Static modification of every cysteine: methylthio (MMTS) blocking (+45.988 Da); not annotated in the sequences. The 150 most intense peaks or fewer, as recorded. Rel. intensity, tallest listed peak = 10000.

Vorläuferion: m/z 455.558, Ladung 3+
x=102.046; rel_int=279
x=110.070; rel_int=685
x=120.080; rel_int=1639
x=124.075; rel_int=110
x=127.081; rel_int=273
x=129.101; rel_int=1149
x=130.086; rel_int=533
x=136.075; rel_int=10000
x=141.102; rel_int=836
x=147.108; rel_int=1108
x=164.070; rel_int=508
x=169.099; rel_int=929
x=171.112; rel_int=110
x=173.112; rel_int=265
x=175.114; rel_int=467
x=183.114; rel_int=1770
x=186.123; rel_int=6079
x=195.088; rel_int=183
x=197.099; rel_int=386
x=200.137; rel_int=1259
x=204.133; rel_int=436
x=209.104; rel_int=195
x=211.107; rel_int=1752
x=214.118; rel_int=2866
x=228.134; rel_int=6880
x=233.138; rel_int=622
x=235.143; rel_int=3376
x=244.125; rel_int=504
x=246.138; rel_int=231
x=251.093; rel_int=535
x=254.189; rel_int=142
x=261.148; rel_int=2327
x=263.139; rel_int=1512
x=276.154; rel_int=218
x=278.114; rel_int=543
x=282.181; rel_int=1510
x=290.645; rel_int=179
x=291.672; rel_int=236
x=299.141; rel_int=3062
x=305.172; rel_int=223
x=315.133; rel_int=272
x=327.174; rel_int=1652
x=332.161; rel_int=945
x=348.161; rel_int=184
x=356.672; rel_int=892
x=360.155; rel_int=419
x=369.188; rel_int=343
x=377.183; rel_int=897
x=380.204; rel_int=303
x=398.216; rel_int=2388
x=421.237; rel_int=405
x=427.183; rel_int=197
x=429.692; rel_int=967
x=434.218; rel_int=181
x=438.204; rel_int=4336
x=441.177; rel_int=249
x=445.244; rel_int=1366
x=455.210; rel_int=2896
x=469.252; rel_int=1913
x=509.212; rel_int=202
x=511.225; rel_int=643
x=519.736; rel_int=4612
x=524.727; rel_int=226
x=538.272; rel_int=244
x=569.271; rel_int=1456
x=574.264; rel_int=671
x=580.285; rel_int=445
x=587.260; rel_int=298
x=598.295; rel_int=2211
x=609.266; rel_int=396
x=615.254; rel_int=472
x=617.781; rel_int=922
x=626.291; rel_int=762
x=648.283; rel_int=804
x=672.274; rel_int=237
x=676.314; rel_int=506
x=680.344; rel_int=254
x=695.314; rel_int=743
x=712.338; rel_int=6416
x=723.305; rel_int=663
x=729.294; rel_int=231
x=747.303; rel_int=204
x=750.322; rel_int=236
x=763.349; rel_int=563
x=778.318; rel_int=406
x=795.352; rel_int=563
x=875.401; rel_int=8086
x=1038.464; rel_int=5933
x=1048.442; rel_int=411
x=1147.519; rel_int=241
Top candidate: INVYYNEAHGGK
Posterior probability: 0.99
Chemical formula: C61H89N17O19
Monoisotopic mass: 1363.6521 Da
Intensity explained: 70%
Protein match: Tubulin beta chain (HPBE_LOCUS5979, A0A183FGY7)
Organism: Heligmosomoides polygyrus
Observed mass: 1363.652 Da
Order taken from the database: H9-G10, G11-K12
Fragment annotation: 110.070 -> Imm-H; 129.101 -> y1-H2O; 130.086 -> y1-NH3; 136.075 -> Imm-Y; 186.123 -> y2-H2O; 195.088 -> int. HG; 200.137 -> a2; 204.133 -> y2; 209.104 -> int. AH; 211.107 -> b2-NH3; 214.118 -> int. NV; 228.134 -> b2; 235.143 -> int. VY-CO; 263.139 -> int. VY; 278.114 -> int. YN; 290.645 -> y6-H2O++; 348.161 -> y7-NH3++; 356.672 -> y7++; 377.183 -> int. NVY; 380.204 -> y4-H2O; 398.216 -> y4; 429.692 -> y8-NH3++; 438.204 -> y8++; 441.177 -> int. YYN; 469.252 -> y5; 511.225 -> y9-NH3++; 519.736 -> y9++; 569.271 -> y10++; 580.285 -> y6-H2O; 598.295 -> y6; 617.781 -> y11-NH3++; 626.291 -> y11++; 695.314 -> y7-NH3; 712.338 -> y7; 875.401 -> y8; 1038.464 -> y9

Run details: Organism(s): Heligmosomoides polygyrus bakeri. Experimental condition: material: excretory-secretory products; time: L4 stage (6 days post infection). enzyme=trypsin. What were the spectra measured on? LTQ Orbitrap Elite.